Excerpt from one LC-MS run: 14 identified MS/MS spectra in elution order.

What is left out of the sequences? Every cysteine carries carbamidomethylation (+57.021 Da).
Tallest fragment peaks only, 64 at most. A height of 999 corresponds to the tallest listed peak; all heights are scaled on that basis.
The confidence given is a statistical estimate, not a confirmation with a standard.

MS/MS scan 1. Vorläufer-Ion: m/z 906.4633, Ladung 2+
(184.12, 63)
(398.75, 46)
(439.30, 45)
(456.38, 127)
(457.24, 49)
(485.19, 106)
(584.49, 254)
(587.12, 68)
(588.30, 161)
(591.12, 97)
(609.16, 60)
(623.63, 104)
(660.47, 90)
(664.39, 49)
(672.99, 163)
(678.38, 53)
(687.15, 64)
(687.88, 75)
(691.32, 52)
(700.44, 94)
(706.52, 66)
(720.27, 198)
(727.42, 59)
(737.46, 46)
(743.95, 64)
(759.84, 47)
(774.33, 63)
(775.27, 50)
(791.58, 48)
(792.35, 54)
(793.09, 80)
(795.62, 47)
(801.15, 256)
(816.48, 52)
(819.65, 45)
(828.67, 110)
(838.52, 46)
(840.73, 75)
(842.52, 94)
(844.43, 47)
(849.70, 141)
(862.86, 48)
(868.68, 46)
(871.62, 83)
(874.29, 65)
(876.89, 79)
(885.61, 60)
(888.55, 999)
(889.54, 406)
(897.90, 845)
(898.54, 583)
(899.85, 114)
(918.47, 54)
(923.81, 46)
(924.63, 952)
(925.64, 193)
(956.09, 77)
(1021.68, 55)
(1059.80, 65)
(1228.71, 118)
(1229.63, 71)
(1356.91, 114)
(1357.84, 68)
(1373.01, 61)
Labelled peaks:
mz,ion
888.55,b8
924.63,y8
897.90,parent-H2O 2+
889.54,b8 isotope
801.15,y14 2+
584.49,y5
925.64,y8 isotope
849.70,y15 2+
456.38,y4
1228.71,b11
1356.91,b12
871.62,b8-NH3
1229.63,b11 isotope
1357.84,b12 isotope
1021.68,y9-H2O
457.24,y4 isotope
439.30,y4-NH3
Shortlist:
- NPPNPPRDPNEKPPSR (probable)
Chemical formula: C77H122N26O25 | Bonds covered: 5 of 15 | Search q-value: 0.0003 | Protein match: Transmembrane protein (TGME49_200310, A0A125YGK0) | Species: Toxoplasma gondii

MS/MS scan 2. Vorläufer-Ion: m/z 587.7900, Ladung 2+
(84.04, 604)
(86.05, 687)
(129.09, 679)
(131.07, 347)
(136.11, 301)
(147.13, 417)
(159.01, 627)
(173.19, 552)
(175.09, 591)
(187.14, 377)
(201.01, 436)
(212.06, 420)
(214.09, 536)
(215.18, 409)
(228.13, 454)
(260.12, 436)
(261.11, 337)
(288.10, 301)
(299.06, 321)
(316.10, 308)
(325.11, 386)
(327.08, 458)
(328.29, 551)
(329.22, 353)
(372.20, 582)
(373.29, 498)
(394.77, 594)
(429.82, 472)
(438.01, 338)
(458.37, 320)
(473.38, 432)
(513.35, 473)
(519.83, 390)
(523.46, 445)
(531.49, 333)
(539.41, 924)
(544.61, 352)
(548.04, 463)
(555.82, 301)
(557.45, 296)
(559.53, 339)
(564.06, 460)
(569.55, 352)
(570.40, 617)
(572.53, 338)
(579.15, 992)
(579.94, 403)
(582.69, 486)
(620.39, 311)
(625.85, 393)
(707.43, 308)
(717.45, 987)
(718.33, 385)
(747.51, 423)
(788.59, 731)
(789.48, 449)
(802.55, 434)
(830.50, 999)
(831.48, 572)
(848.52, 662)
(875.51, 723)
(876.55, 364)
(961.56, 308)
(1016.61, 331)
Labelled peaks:
mz,ion
830.50,y8
579.15,parent-H2O 2+
717.45,y7 or b8
86.05,L/I immonium
159.01,b2
175.09,y1
831.48,y8 isotope
544.61,y11 2+
131.07,a2
1016.61,y10
458.37,y4 or b5
Shortlist:
- SASVLSGDEGPR (confident)
Chemical formula: C47H79N15O20 | Bonds covered: 4 of 11 | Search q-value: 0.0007 | Protein match: Uncharacterized protein (TGME49_257430, A0A125YXV7) | Species: Toxoplasma gondii

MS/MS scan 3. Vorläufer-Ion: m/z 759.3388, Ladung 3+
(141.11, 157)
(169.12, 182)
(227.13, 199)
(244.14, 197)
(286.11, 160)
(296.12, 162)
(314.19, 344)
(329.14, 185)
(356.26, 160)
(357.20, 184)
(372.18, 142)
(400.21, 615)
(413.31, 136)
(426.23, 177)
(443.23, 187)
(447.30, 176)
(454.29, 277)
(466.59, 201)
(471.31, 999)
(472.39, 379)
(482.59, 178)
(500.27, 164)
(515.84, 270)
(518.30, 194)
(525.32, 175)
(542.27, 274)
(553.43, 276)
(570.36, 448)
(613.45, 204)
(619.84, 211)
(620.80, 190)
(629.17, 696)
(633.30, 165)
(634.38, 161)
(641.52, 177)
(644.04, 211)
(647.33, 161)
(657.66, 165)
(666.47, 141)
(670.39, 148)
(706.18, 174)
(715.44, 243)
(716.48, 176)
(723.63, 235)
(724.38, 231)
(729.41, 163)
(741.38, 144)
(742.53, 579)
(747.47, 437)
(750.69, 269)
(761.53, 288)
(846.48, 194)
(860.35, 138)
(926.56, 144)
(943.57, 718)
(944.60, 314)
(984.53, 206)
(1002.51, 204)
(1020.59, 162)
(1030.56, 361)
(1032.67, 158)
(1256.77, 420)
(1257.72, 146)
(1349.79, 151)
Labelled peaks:
mz,ion
943.57,y9
629.17,y12 2+
747.47,y7
1256.77,y12
1030.56,y10
944.60,y9 isotope
542.27,b7-H2O
515.84,y10 2+
1002.51,b13-H2O
846.48,y8
518.30,y5
447.30,y4
633.30,y6
500.27,y5-H2O
729.41,y7-H2O
1020.59,b13
647.33,b8
1257.72,y12 isotope
926.56,y9-NH3
860.35,b11-H2O
Shortlist:
- AAGDSGTSGSSAAPESPVNDAGSQR (probable)
Chemical formula: C88H142N30O41 | Bonds covered: 9 of 24 | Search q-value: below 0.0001 | Protein match: Transmembrane protein (TGME49_288030, S8GHA6) | Species: Toxoplasma gondii

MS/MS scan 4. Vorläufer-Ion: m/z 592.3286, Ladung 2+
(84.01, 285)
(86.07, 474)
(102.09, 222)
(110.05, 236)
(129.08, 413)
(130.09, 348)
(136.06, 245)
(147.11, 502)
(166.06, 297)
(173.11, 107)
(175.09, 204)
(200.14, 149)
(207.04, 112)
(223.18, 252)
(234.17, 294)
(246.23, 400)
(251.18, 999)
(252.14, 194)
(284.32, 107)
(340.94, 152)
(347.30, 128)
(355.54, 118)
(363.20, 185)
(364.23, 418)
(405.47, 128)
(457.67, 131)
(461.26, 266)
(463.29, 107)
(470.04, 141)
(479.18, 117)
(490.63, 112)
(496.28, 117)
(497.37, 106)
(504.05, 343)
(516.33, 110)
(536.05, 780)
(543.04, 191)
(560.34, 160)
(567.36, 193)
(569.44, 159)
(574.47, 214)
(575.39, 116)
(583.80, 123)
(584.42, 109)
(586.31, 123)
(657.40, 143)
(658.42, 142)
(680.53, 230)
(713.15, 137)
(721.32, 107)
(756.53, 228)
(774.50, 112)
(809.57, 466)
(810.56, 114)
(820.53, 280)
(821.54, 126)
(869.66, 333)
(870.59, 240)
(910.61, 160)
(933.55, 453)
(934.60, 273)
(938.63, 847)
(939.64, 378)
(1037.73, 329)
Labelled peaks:
mz,ion
251.18,b2
536.05,y9 2+
147.11,y1
933.55,y8
364.23,b3
129.08,y1-H2O
820.53,y7
934.60,y8 isotope
461.26,y4
223.18,a2
110.05,H immonium
574.47,y5
347.30,y3
821.54,y7 isotope
463.29,b4
721.32,y6
Shortlist:
- LHLVM(+15.99)INAEK (confident)
Chemical formula: C52H90N14O15S | Bonds covered: 8 of 9 | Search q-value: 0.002 | Protein match: Thioredoxin, putative (TGME49_209950, A0A125YN61) | Species: Toxoplasma gondii

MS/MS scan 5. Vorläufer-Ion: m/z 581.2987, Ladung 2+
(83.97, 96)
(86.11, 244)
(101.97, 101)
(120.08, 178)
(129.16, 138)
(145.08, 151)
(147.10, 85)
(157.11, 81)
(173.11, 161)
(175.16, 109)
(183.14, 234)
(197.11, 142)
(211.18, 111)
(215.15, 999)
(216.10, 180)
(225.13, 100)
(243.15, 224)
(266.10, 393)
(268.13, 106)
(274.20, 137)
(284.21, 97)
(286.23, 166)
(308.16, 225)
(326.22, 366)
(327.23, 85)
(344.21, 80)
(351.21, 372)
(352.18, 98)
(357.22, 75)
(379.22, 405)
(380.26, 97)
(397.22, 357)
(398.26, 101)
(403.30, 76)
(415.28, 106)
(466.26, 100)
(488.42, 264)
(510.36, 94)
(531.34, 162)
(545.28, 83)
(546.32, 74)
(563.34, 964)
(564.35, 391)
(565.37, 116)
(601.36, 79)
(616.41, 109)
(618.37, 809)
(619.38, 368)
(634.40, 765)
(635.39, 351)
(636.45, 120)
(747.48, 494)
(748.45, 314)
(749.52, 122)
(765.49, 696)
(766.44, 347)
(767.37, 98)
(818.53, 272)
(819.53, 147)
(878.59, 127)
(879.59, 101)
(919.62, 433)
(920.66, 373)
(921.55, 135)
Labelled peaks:
mz,ion
618.37,y5
765.49,y6
379.22,b4-H2O
266.10,b3-H2O
619.38,y5 isotope
397.22,b4
766.44,y6 isotope
488.42,y8 2+
86.11,L/I immonium
120.08,F immonium
531.34,y4
274.20,y2
878.59,y7
175.16,y1
101.97,a1
398.26,b4 isotope
380.26,b4-H2O isotope
284.21,b3
157.11,y1-H2O
601.36,y5-NH3
403.30,y3
Shortlist:
- EGPLFSQEVR (confident)
Chemical formula: C51H80N14O17 | Bonds covered: 8 of 9 | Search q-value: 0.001 | Protein match: Uncharacterized protein (TGME49_319900, S8F9P9) | Species: Toxoplasma gondii

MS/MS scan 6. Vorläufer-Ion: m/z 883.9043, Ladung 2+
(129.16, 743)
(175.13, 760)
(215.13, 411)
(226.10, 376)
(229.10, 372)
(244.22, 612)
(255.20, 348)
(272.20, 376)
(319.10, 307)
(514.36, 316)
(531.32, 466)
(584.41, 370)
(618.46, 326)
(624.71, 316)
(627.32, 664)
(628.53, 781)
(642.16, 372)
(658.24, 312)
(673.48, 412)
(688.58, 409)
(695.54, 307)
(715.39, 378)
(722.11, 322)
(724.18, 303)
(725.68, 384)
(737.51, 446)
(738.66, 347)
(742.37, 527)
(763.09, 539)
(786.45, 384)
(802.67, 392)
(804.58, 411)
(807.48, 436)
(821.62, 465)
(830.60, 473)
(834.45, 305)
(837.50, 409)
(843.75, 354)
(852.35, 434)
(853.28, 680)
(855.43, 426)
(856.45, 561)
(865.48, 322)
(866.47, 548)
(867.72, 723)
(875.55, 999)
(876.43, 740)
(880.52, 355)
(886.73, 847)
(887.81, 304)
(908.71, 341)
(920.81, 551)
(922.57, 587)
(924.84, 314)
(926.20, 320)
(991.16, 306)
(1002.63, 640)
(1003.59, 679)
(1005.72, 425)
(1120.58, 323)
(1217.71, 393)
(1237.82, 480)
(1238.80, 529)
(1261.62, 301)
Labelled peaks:
mz,ion
175.13,y1
627.32,y5
1002.63,y8
244.22,b2
742.37,y6
531.32,b5
855.43,y7
Shortlist:
- DKDGDSFFIDSHIDR (confident)
Chemical formula: C76H111N21O28 | Bonds covered: 7 of 14 | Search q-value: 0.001 | Protein match: Signal peptidase complex subunit 2 (TGME49_229030, S8GKQ0) | Species: Toxoplasma gondii

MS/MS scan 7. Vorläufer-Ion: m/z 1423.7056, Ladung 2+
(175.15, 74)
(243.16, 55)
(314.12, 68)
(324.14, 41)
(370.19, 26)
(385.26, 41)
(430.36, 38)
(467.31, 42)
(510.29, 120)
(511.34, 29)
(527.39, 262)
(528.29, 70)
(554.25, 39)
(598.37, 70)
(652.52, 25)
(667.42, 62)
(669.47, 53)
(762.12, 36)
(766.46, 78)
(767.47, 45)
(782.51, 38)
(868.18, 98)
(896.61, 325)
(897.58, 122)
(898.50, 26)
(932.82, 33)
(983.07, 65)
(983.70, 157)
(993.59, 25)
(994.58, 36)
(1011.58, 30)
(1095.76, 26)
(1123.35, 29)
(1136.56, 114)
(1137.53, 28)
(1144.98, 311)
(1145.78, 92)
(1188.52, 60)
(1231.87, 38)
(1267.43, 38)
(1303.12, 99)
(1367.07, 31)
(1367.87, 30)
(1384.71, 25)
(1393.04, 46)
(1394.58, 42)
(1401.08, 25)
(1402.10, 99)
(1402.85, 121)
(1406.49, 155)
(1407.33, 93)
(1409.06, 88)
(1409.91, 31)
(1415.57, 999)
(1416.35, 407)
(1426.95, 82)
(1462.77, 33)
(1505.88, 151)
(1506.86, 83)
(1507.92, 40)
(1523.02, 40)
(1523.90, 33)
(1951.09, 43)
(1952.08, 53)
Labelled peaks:
mz,ion
1415.57,parent-NH3 2+
896.61,y9
1144.98,y22 2+
527.39,y5
1505.88,y15-NH3
897.58,y9 isotope
510.29,y5-NH3
1303.12,y26 2+
868.18,y17 2+
1506.86,y15-NH3 isotope
175.15,y1
598.37,y6
528.29,y5 isotope
314.12,b3
983.07,y19 2+
243.16,b2
669.47,y7
1952.08,b19 isotope
1951.09,b19
385.26,b4
430.36,y4
1231.87,y24 2+
1267.43,y25 2+
782.51,y8
994.58,y10-NH3
762.12,y15 2+
1011.58,y10
511.34,y5-NH3 isotope
652.52,y7-NH3
993.59,y10-H2O
Shortlist:
- NQAASSPPETELVPSGNRDNIAAPPGTR (confident)
Chemical formula: C118H192N38O44 | Bonds covered: 15 of 27 | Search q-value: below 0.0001 | Protein match: Uncharacterized protein (TGME49_244470, S8GFE9) | Species: Toxoplasma gondii

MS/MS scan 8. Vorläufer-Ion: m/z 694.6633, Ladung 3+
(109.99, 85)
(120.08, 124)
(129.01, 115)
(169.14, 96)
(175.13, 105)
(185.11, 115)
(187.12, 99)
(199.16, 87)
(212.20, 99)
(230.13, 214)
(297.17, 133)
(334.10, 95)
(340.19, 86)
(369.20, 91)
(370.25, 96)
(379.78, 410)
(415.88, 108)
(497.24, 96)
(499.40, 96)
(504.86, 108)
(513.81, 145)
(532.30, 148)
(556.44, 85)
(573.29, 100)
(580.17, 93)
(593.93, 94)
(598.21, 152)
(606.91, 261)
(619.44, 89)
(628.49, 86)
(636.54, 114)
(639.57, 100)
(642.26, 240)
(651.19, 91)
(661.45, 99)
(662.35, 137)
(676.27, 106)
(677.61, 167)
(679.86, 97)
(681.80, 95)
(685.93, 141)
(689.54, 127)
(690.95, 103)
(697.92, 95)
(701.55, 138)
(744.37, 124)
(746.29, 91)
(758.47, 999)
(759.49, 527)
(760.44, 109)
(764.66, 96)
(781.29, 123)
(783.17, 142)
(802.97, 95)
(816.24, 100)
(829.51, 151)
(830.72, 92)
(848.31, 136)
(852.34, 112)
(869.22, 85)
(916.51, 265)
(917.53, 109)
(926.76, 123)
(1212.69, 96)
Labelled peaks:
mz,ion
758.47,y8
759.49,y8 isotope
379.78,y8 2+
916.51,y10
606.91,y13 2+
230.13,b3
829.51,y9
532.30,y6
783.17,b8
120.08,F immonium
129.01,b2
852.34,b9-H2O or y18-H2O 2+
917.53,y10 isotope
212.20,b3-H2O
661.45,y7
1212.69,y13
Shortlist:
- GATMSSFTSPAQSAPEAAVGSK (probable)
Chemical formula: C87H140N24O33S | Bonds covered: 9 of 21 | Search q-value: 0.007 | Protein match: Uncharacterized protein (TGME49_227000, S8F125) | Species: Toxoplasma gondii

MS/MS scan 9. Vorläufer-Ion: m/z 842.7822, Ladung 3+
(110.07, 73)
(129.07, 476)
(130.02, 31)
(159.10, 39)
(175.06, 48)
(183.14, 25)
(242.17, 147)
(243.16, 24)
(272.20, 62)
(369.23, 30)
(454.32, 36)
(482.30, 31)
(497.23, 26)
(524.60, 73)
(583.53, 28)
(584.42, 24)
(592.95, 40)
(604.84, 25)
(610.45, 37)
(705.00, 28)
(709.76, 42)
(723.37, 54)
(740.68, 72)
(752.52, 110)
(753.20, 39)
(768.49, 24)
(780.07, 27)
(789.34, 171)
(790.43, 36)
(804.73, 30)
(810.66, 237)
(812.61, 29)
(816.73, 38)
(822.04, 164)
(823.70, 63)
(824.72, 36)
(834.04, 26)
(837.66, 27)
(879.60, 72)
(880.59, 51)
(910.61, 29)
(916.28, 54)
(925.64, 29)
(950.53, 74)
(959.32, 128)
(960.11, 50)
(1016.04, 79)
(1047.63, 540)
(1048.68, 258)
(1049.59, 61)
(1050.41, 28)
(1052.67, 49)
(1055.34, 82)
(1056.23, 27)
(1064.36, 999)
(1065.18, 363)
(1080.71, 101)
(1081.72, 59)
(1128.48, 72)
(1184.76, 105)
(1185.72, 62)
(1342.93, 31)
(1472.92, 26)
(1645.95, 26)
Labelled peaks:
mz,ion
1064.36,y22 2+
1047.63,y11
1048.68,y11 isotope
789.34,b16 2+
959.32,y20 2+
752.52,y23 3+
1184.76,y12 or y24 2+
1055.34,y22-H2O 2+
110.07,H immonium
1128.48,y23 2+
879.60,y9
823.70,y17 2+
272.20,b3
723.37,y7
880.59,y9 isotope
175.06,y1
592.95,y12 2+
159.10,b2
610.45,b6
1342.93,b14
497.23,b5
1645.95,y17
768.49,b8
Shortlist:
- SALKPLSALSSSSLHPAGVSFGGAER (confident)
Chemical formula: C110H180N32O36 | Bonds covered: 13 of 25 | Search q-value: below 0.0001 | Protein match: Adaptin c-terminal domain-containing protein (TGME49_272600, S8F1V8) | Species: Toxoplasma gondii

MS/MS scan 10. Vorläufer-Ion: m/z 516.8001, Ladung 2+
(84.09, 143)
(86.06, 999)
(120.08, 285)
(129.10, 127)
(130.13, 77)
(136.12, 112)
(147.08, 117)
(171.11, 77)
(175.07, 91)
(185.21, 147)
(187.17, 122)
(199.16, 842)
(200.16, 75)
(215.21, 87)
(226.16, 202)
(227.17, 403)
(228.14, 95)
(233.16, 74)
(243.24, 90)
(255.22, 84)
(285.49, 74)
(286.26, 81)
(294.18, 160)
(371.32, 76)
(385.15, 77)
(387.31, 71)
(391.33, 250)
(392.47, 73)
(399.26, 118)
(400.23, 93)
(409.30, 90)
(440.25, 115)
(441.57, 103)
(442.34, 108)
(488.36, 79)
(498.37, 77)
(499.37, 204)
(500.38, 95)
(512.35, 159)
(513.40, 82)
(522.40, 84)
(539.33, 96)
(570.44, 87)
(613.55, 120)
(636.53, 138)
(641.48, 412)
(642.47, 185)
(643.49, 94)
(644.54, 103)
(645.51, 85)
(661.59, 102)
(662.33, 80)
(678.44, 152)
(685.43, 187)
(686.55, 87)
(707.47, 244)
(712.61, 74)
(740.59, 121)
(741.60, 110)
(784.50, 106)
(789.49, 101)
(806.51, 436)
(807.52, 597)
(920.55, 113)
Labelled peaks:
mz,ion
199.16,a2
806.51,y7
227.17,b2
120.08,F immonium
391.33,y3
707.47,y6
294.18,y2
636.53,y5
129.10,y1-H2O
147.08,y1
789.49,y7-NH3
488.36,y4-NH3
392.47,y3 isotope
Shortlist:
- LLVAMNPFK (confident)
Chemical formula: C49H81N11O11S | Bonds covered: 6 of 8 | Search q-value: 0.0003 | Protein match: Myosin H (TGME49_243250, A0A125YQD4) | Species: Toxoplasma gondii

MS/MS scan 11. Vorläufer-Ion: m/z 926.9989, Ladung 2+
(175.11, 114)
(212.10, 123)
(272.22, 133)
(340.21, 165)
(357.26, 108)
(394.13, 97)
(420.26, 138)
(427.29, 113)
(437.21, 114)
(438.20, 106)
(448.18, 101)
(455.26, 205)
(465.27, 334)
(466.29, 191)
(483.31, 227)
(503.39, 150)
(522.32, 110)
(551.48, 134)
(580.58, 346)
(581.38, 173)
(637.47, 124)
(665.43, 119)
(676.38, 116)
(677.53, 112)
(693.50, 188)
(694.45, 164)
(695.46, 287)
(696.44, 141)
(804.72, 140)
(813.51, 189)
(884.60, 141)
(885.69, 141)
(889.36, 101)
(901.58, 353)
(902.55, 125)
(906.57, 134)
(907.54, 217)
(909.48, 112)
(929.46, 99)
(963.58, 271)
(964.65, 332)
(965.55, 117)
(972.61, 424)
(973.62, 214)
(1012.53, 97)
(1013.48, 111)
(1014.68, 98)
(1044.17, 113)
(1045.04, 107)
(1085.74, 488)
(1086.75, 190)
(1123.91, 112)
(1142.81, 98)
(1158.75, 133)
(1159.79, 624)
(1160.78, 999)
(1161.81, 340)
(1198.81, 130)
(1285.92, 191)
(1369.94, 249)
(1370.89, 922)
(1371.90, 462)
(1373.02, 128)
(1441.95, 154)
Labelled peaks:
mz,ion
1085.74,y10
972.61,y9
901.58,y8
973.62,y9 isotope
1285.92,y12
1086.75,y10 isotope
503.39,y4
884.60,y8-NH3
551.48,b5-NH3
1198.81,y11
902.55,y8 isotope
637.47,b6-H2O
175.11,y1
Shortlist:
- DIPNQSIIAGNNITNLR (probable)
Chemical formula: C78H133N25O27 | Bonds covered: 7 of 16 | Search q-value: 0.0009 | Protein match: tRNA carboxymethyluridine synthase (ELP3, A0A125YMC0) | Species: Toxoplasma gondii

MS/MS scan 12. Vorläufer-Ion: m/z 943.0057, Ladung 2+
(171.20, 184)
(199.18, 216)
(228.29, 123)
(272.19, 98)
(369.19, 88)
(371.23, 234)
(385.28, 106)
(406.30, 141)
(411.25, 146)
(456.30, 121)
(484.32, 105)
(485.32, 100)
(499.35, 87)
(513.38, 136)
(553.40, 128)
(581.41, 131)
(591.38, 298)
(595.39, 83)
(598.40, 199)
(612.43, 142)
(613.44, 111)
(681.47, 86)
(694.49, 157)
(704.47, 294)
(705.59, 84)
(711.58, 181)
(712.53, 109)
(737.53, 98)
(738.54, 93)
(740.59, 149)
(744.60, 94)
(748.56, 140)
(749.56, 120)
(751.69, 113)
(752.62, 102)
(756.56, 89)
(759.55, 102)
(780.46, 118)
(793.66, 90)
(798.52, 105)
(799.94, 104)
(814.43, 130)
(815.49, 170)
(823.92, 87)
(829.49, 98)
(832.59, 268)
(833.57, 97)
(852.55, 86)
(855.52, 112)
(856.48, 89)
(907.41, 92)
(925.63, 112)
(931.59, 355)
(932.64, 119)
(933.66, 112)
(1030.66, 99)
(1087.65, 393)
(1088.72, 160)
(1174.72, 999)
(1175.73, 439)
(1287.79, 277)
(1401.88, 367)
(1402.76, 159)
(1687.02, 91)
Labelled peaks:
mz,ion
1174.72,y12
1175.73,y12 isotope
1087.65,y11
1401.88,y14
931.59,y9
591.38,y6
704.47,y7
1287.79,y13
832.59,y8
371.23,b4
199.18,b2
598.40,b6
171.20,a2
711.58,b7
815.49,y8-NH3 or y16 2+
1088.72,y11 isotope
1402.76,y14 isotope
694.49,b7-NH3
406.30,y4
581.41,b6-NH3
814.43,y8-H2O
228.29,a3
456.30,a5
932.64,y9 isotope
780.46,b8-H2O
855.52,b9
712.53,b7 isotope
798.52,b8
484.32,b5
1030.66,y10
833.57,y8 isotope
1687.02,y17
705.59,y7 isotope
Shortlist:
- VVGDINISGVVQLGQSGDK (confident)
Chemical formula: C80H137N23O29 | Bonds covered: 12 of 18 | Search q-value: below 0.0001 | Protein match: Uncharacterized protein (TGME49_315510, A0A125YVR2) | Species: Toxoplasma gondii

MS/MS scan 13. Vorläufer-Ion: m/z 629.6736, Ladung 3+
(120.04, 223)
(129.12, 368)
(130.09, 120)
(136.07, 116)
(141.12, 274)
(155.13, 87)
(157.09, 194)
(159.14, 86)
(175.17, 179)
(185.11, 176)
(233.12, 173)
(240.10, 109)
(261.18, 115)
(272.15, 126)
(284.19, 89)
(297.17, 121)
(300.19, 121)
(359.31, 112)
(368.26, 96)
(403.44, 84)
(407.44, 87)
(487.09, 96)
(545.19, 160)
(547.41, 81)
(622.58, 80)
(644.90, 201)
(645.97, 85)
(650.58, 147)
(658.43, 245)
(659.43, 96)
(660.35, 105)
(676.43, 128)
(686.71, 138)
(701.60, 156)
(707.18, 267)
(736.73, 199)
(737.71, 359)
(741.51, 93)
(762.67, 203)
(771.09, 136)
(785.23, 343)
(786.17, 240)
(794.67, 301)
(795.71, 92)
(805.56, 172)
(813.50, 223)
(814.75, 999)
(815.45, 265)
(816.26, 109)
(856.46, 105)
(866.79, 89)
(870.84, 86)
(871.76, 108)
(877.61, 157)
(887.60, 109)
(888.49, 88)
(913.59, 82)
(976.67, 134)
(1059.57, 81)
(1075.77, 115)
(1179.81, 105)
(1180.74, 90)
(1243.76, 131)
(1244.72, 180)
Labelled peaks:
mz,ion
794.67,y13 2+
658.43,y5
157.09,y1-H2O
175.17,y1
805.56,y6
545.19,y4
686.71,y11 2+
1243.76,y10
272.15,a2
300.19,b2
887.60,y14 2+
856.46,b7
659.43,y5 isotope
741.51,b6
159.14,W immonium
403.44,y6 2+
622.58,y10 2+
Shortlist:
- LWTDKPDILM(+15.99)IQELR (confident)
Chemical formula: C85H139N21O25S | Bonds covered: 10 of 14 | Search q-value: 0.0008 | Protein match: NUP210 Ig-like domain-containing protein (TGME49_297745, S8GJZ6) | Species: Toxoplasma gondii

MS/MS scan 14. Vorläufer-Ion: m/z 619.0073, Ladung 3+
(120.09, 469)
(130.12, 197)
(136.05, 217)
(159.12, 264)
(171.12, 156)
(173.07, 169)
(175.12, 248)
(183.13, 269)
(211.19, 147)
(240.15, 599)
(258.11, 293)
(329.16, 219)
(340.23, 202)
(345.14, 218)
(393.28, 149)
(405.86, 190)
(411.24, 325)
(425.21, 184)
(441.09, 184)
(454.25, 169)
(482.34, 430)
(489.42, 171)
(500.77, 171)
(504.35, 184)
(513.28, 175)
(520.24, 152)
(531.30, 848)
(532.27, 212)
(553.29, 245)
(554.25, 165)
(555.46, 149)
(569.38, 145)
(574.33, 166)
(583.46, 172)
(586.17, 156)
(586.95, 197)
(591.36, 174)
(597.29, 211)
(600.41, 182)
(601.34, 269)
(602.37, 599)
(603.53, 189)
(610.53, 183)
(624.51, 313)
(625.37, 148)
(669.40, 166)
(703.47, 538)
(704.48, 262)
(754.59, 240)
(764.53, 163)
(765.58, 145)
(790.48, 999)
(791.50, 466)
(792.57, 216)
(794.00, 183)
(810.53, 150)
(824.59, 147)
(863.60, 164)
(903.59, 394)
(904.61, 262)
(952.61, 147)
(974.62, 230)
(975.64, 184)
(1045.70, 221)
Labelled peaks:
mz,ion
790.48,y7
531.30,y4
602.37,y5
240.15,b3-H2O
703.47,y6
903.59,y8
258.11,b3
904.61,y8 isotope
704.48,y6 isotope
175.12,y1
974.62,y9
1045.70,y10
329.16,b4
345.14,y3
532.27,y4 isotope
405.86,b9 2+
603.53,y5 isotope
513.28,y4-H2O
810.53,b9
952.61,b11
Shortlist:
- ASVAPLEAAAALSTAWAVR (confident)
Chemical formula: C83H135N23O25 | Bonds covered: 11 of 18 | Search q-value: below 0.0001 | Protein match: Uncharacterized protein (TGME49_269290, S8GIN8) | Species: Toxoplasma gondii

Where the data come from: Sampled organism(s): Toxoplasma gondii. The peptides come from proteins digested with trypsin. The instrument was Orbitrap Eclipse. Fragment m/z values are accurate only to about 0.5.